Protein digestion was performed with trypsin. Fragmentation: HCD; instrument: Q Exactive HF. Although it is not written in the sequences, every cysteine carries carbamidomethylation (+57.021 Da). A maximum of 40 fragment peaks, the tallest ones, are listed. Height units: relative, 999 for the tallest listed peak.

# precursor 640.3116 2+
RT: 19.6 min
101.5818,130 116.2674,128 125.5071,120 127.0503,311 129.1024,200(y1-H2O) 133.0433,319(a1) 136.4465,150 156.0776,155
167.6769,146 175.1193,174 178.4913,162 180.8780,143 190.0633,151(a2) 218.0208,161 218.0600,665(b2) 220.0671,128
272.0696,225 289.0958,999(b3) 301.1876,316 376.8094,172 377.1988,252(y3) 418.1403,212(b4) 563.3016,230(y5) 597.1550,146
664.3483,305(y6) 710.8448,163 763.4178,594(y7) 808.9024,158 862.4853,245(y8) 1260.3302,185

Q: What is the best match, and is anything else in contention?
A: CGAEVVTVSTEK (prob. 0.99)